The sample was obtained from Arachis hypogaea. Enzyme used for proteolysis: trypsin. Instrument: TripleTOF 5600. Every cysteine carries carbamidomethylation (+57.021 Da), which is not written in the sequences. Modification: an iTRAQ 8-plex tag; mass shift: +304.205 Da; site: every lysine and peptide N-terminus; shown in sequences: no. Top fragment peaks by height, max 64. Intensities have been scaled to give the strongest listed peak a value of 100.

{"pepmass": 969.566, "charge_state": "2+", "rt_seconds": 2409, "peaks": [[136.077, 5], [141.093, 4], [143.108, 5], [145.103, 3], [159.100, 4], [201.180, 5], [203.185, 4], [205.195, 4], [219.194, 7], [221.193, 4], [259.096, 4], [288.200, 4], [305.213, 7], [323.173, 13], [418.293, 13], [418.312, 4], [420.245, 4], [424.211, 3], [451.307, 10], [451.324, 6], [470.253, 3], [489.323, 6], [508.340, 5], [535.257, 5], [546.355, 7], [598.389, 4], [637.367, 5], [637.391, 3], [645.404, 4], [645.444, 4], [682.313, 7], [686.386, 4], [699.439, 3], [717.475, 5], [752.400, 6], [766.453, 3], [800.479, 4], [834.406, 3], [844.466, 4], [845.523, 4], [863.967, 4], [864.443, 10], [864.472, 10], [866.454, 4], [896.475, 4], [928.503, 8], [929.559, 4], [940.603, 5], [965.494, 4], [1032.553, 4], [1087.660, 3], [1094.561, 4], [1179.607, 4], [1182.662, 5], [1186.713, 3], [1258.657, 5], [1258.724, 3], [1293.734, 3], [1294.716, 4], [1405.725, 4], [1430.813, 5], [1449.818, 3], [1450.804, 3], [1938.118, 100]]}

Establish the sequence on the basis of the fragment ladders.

From precursor m/z 969.566 and charge 2+, the neutral mass comes to 1937.117 Da.

The y ladder begins at 19.018 (water plus a proton) and is read from the C-terminus:
y1 451.324: +432.306 = K(+304.21)
y2 508.340: +57.016 = G
y3 637.391: +129.051 = E
y4 752.400: +115.009 = D
y(n) 1449.818: +697.418 = an open gap
Going from the last y ion to the whole peptide (MH+): 488.31 = a mass that would fit A + L/I, or P + S, after taking off the terminal +304.21

b series, N-terminal residue first, counted from a proton (1.007):
b1 418.293: +417.286 = L/I with the terminal +304.21
b(n) 546.355: +128.062 = a mass that would fit Q, or A + G
b(n) 1087.660: +541.305 = an open gap
b(n) 1186.713: +99.053 = V

Given the precursor mass, the b ion at 418.293 and the y ion at 1449.818 break bonds that are 71.02 apart: A
Given the precursor mass, the b ion at 546.355 and the y ion at 1449.818 break bonds that are 57.04 apart: G

Together the steps give LAG[541.305]VDEGK, with each open stretch written as its mass. I and L are not distinguished.

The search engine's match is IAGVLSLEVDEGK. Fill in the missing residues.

541.305 = VLSLE (calculated 541.311)
Whole peptide: calculated 1937.129 Da, measured 1937.117.

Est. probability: 99%
Assignments: 305.213: intact tag, 418.293: b1, 451.324: y1, 508.340: y2, 546.355: b3, 637.391: y3, 752.400: y4, 940.603: b7-18, 1087.660: b8, 1186.713: b9, 1293.734: y9, 1430.813: b11, 1449.818: y11